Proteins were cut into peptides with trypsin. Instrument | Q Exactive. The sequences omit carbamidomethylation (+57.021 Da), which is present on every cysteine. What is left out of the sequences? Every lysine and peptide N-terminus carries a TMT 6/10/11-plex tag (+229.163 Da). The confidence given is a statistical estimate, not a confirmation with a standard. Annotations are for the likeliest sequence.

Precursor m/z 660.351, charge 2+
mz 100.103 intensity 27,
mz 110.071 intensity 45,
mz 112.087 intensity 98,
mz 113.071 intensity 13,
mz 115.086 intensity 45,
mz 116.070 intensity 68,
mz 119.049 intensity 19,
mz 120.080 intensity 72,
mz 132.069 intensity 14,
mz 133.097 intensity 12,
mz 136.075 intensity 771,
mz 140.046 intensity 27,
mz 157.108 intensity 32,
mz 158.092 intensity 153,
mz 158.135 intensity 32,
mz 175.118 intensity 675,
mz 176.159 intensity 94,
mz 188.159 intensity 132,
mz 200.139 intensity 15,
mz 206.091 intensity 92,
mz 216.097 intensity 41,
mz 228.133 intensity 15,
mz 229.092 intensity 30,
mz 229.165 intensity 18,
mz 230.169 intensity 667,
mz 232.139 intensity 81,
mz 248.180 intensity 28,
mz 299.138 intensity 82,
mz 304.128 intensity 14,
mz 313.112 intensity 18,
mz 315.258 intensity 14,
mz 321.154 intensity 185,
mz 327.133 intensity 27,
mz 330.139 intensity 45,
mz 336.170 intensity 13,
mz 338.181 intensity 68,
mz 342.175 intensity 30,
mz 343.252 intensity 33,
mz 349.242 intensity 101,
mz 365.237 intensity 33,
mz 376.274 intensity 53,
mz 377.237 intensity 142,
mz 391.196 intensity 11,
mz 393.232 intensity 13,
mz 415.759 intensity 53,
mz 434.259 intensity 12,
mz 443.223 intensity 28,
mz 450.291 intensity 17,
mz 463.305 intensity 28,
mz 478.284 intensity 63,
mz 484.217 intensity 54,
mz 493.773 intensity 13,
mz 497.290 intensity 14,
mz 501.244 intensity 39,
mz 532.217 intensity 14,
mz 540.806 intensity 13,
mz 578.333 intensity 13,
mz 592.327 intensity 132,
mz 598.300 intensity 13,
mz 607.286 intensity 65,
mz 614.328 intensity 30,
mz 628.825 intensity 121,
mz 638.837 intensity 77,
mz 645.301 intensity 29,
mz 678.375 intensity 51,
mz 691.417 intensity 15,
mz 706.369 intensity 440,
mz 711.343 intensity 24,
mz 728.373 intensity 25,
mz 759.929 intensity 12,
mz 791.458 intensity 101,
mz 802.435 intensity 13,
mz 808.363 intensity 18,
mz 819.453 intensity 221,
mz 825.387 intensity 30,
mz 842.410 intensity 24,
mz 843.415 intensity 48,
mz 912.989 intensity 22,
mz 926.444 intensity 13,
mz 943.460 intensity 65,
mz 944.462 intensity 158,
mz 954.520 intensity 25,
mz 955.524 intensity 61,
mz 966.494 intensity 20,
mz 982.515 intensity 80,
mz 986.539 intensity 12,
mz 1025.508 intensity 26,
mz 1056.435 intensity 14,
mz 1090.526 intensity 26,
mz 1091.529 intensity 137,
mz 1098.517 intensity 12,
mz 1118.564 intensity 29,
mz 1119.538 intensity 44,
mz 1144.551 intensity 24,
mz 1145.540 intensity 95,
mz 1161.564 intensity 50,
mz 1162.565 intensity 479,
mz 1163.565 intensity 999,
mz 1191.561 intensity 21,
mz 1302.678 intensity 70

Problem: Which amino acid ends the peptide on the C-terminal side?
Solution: R, arginine.

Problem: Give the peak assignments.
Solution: 175.118 (y1); 338.181 (y2); 501.244 (y3); 614.328 (y4); 728.373 (y5); 842.410 (y6); 943.460 (y7); 377.237 (b1); 478.284 (b2); 592.327 (b3); 706.369 (b4); 819.453 (b5); 982.515 (b6); 157.108 (y1-H2O); 158.092 (y1-NH3); 321.154 (y2-NH3); 484.217 (y3-NH3); 711.343 (y5-NH3); 825.387 (y6-NH3); 349.242 (a1); 450.291 (a2); 678.375 (a4); 791.458 (a5); 954.520 (a6); 200.139 (int NL-CO); 216.097 (int TN); 228.133 (int NL); 229.092 (int NN); 299.138 (int YY-CO); 327.133 (int YY); 330.139 (int TNN); 342.175 (int NNL); 391.196 (int NLY); 443.223 (int TNNL); 112.087 (immonium R-NH3); 120.080 (immonium F); 136.075 (immonium Y); 230.169 (cleaved tag)

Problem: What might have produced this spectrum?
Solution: {"FTNNLYYR": 0.99}

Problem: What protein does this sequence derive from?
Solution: Tudor domain-containing protein (NEMVEDRAFT_v1g248415, A7T0X8), residues 185 to 192.

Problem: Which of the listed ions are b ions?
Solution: b1, b2, b3, b4, b5 and b6.

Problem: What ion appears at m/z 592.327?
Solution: m/z: 592.327 | Ion: b3 | Description: the first 3 residues (FTN), charge 1+

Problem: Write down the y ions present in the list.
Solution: y1, y2, y3, y4, y5, y6 and y7.